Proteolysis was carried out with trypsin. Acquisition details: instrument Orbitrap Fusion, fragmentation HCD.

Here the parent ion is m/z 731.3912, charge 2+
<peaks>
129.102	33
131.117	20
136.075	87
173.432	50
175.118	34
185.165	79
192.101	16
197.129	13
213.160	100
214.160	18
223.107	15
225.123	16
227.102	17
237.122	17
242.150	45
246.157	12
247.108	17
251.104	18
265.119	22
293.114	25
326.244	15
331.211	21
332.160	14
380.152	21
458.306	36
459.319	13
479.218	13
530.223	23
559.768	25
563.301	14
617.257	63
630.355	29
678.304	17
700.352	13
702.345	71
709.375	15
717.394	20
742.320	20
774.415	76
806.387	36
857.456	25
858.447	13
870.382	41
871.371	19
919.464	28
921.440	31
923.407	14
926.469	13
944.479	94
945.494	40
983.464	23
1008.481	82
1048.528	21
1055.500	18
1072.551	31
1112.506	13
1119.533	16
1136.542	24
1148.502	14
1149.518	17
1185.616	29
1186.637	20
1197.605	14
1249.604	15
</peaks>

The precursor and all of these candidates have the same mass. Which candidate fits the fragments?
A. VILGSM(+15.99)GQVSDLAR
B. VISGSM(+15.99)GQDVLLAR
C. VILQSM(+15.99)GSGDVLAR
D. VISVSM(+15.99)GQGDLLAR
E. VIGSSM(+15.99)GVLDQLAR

Best fit: C

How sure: secure, 99%
Ion assignments:
- 175.118: y1
- 185.165: a2
- 213.160: b2
- 246.157: y2
- 326.244: b3
- 458.306: y4
- 559.768: y11-H2O++
- 630.355: y6
- 700.352: y7-NH3
- 717.394: y7
- 774.415: y8
- 921.440: y9
- 944.479: y10-CH4SO
- 1008.481: y10
- 1136.542: y11
- 1249.604: y12
Probably mixed in: VSYEIQDTM(+15.99)FGR, charge 2, m/z 731.34; its peaks: b4 479.218, y6 742.320, y7 870.382, y8 983.464, y9 1112.506